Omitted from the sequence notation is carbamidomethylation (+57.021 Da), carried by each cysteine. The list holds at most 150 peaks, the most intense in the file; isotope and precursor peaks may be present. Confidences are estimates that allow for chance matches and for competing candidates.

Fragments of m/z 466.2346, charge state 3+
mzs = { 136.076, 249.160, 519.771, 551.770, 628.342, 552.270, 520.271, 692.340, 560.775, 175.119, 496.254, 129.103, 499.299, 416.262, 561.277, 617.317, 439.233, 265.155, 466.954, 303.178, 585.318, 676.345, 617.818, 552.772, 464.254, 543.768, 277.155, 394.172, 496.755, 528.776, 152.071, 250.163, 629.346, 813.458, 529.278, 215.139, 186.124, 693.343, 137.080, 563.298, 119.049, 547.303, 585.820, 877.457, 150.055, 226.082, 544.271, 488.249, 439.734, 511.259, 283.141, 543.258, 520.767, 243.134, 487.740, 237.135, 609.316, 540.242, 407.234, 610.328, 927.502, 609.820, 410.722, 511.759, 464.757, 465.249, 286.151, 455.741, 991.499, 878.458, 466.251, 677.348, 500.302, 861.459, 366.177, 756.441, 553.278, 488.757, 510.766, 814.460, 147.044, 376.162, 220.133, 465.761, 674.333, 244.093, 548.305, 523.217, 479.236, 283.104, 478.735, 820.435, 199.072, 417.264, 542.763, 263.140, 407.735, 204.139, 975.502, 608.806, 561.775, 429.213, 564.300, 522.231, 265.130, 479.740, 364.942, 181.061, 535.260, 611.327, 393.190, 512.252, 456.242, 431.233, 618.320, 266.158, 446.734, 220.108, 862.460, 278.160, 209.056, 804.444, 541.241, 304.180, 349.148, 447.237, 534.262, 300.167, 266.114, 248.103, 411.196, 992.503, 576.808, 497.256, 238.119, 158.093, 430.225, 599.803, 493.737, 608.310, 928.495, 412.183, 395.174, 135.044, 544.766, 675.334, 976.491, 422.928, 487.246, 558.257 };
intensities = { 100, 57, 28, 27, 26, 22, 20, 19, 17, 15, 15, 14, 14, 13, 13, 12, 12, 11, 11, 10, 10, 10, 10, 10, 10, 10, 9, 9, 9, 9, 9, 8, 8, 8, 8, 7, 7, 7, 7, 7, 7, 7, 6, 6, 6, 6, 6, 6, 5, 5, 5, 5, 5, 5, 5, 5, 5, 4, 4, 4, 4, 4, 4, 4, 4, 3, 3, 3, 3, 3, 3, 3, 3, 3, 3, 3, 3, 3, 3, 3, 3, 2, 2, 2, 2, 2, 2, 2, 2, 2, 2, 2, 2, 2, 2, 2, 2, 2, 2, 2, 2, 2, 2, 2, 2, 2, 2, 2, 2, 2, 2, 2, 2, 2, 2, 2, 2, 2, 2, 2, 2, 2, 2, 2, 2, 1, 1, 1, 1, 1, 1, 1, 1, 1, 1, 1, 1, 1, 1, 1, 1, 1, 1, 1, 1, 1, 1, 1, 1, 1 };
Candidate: YLENGKEM[Oxidation]LQR (99%)
PTMs: oxidation on M8
Monoisotopic mass: 1395.6816 Da
Cleavages seen: 10 of 10
Protein: HLA class I histocompatibility antigen, alpha chain G (HLA-G, P17693)
Measured neutral mass: 1395.682 Da
Order taken from the database: none
Annotation: 136.076 -> imm. Y; 249.160 -> a2; 551.770 -> y9-H2O^2; 628.342 -> y5-CH4SO; 552.270 -> y9-H2O^2 M+1; 692.340 -> y5; 560.775 -> y9^2; 175.119 -> y1; 496.254 -> y8^2; 499.299 -> y4-CH4SO; 416.262 -> y3; 561.277 -> y9^2 M+1; 617.317 -> y10^2; 439.233 -> y7^2; 303.178 -> y2; 585.318 -> y10-CH4SO^2; 617.818 -> y10^2 M+1; 552.772 -> y9-H2O^2 M+2; 464.254 -> y8-CH4SO^2; 277.155 -> b2; 496.755 -> y8^2 M+1; 528.776 -> y9-CH4SO^2; 250.163 -> a2 M+1; 629.346 -> y5-CH4SO M+1; 813.458 -> y7-CH4SO; 529.278 -> y9-CH4SO^2 M+1; 215.139 -> LE-CO internal; 186.124 -> GK internal; 693.343 -> y5 M+1; 137.080 -> imm. Y M+1; 563.298 -> y4; 585.820 -> y10-CH4SO^2 M+1; 877.457 -> y7; 226.082 -> EN-H2O internal; 439.734 -> y7^2 M+1; 243.134 -> LE internal; 487.740 -> y8-NH3^2; 407.234 -> y7-CH4SO^2; 927.502 -> y8-CH4SO; 410.722 -> y6^2; 464.757 -> y8-CH4SO^2 M+1; 286.151 -> y2-NH3; 991.499 -> y8; 878.458 -> y7 M+1; 500.302 -> y4-CH4SO M+1; 756.441 -> y6-CH4SO; 553.278 -> y9-H2O^2 M+3; 814.460 -> y7-CH4SO M+1; 674.333 -> y5-H2O; 244.093 -> EN internal; 820.435 -> y6; 417.264 -> y3 M+1; 407.735 -> y7-CH4SO^2 M+1; 608.806 -> y10-NH3^2; 561.775 -> y9^2 M+2; 564.300 -> y4 M+1; 618.320 -> y10^2 M+2; 278.160 -> b2 M+1; 304.180 -> y2 M+1; 300.167 -> NGK internal; 992.503 -> y8 M+1; 497.256 -> y8^2 M+2; 158.093 -> y1-NH3; 430.225 -> y7-H2O^2; 608.310 -> y10-H2O^2; 675.334 -> y5-H2O M+1; 487.246 -> y8-H2O^2

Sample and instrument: This one is from Homo sapiens. Proteins were cut into peptides with trypsin. Fragmentation = HCD.